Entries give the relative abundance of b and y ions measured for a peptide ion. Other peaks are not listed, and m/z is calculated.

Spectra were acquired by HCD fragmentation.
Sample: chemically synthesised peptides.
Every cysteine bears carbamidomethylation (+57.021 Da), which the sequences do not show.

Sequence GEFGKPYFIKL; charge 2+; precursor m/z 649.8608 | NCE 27
132.102 30 y1
187.071 120 b2
260.197 579 y2
334.140 60 b3
373.281 80 y3
391.161 70 b4
483.295 20 y8++
519.256 90 b5
520.266 30 b9++
520.349 40 y4
556.829 380 y9++
584.313 60 b10++
621.350 60 y10++
683.413 20 y5
780.465 390 y6
908.560 50 y7
926.441 320 b8
965.582 190 y8
1039.525 999 b9
1112.650 130 y9
1167.620 20 b10

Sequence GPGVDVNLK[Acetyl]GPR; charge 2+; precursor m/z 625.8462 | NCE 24
155.081 100 b2
212.103 130 b3
272.172 40 y2
311.171 290 b4
329.193 330 y3
413.251 120 y7++
426.198 150 b5
499.299 150 y4
525.267 100 b6
548.809 20 y10++
597.336 180 y11++
612.383 100 y5
639.310 30 b7
726.426 380 y6
752.394 30 b8
825.494 320 y7
922.499 120 b9
940.521 999 y8
979.521 10 b10
1039.589 80 y9
1096.611 200 y10

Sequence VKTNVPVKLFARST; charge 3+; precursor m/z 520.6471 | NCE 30
120.066 40 y1
228.171 160 b2
320.195 20 b6++
329.218 20 b3
347.698 30 y6++
363.199 20 y3
411.745 80 y7++
434.236 100 y4
443.261 50 b4
461.279 10 y8++
490.319 20 b9++
509.806 280 y9++
542.330 70 b5
559.340 60 y10++
581.304 300 y5
616.362 90 y11++
639.382 50 b6
666.885 999 y12++
694.388 270 y6
730.933 230 y13++
738.451 60 b7
822.483 90 y7
921.552 20 y8
1018.604 200 y9

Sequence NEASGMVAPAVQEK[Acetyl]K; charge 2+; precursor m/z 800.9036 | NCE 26
147.113 30 y1
244.093 300 b2
315.130 260 b3
317.218 50 y2
402.162 80 b4
446.261 40 y3
459.183 50 b5
574.320 120 y4
590.224 130 b6
673.388 60 y5
679.361 20 y13++
689.292 120 b7
744.425 20 y6
760.329 110 b8
841.478 999 y7
912.515 829 y8
1011.583 470 y9
1027.488 20 b11
1142.624 140 y10
1199.645 270 y11
1286.677 330 y12
1357.714 140 y13

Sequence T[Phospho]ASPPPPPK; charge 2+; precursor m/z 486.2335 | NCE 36
147.113 150 y1
244.166 569 y2
253.058 160 b2
268.166 80 y5++
316.692 310 y6++
340.090 30 b3
341.218 789 y3
438.271 829 y4
535.324 999 y5
632.377 380 y6
719.409 90 y7

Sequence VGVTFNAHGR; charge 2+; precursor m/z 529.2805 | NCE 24
232.140 375 y2
256.166 250 b3
357.213 125 b4
369.199 250 y3
401.701 874 y7++
440.236 250 y4
451.236 749 y8++
479.746 999 y9++
554.279 500 y5
701.348 874 y6
802.395 999 y7
826.421 125 b8
958.485 125 y9

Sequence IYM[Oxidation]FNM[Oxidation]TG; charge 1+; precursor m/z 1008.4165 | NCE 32
277.155 460 b2
324.122 290 y3
424.190 999 b3
438.165 250 y4
571.258 130 b4
585.234 170 y5
685.301 150 b5
732.269 100 y6
832.337 80 b6

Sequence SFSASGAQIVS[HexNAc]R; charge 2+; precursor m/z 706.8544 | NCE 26
175.119 120 y1
235.108 889 b2
322.140 480 b3
393.177 170 b4
465.230 240 y2
480.209 170 b5
537.230 50 b6
564.299 280 y3
608.267 90 b7
677.383 250 y4
736.326 100 b8
805.441 310 y5
849.410 100 b9
876.479 210 y6
933.500 709 y7
948.479 70 b10
1020.532 999 y8
1091.569 290 y9
1178.601 509 y10

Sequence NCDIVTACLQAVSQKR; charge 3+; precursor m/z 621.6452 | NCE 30
175.119 83 y1
275.081 354 b2
303.214 21 y2
390.108 291 b3
503.192 104 b4
518.305 239 y4
545.295 166 y9++
580.814 250 y10++
602.260 31 b5
617.373 187 y5
631.338 999 y11++
680.872 895 y12++
688.410 260 y6
737.414 364 y13++
794.927 603 y14++
816.469 395 y7
874.943 73 y15++
929.553 198 y8
1089.583 177 y9
1160.620 94 y10
1261.668 125 y11

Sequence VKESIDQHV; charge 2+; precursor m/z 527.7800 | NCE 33
118.086 20 y1
228.171 290 b2
255.145 500 y2
357.213 210 b3
383.204 180 y3
469.241 100 b8++
478.246 569 y8++
498.231 180 y4
557.329 20 b5
611.315 120 y5
672.356 50 b6
698.347 440 y6
800.415 60 b7
827.389 999 y7
937.474 30 b8
955.484 120 y8

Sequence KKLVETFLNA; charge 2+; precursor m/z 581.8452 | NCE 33
204.098 999 y2
257.197 164 b2
317.182 164 y3
350.224 18 b6++
370.281 145 b3
423.758 182 b7++
464.250 36 y4
469.350 291 b4
537.321 145 b9++
565.298 36 y5
598.392 218 b5
699.440 236 b6
846.508 781 b7
959.592 781 b8
1073.635 36 b9

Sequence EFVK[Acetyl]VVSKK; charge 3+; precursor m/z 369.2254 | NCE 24
147.113 70 y1
181.624 20 y3++
231.158 50 y4++
275.208 40 y2
277.118 10 b2
280.692 70 y5++
362.240 270 y3
365.745 999 y6++
415.279 729 y7++
461.308 300 y4
488.813 70 y8++
560.377 260 y5
730.482 90 y6

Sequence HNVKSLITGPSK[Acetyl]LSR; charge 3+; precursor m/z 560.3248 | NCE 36
175.119 200 y1
252.109 290 b2
262.151 100 y2
283.656 20 b5++
340.198 70 b6++
351.178 210 b3
365.216 420 y6++
375.235 140 y3
393.727 80 y7++
444.251 20 y8++
447.264 10 b8++
479.272 100 b4
545.341 150 y4
566.305 60 b5
632.373 320 y5
679.389 150 b6
729.425 549 y6
786.447 789 y7
792.473 60 b7
887.495 999 y8
1000.579 120 y9
1113.663 20 y10
1200.695 50 y11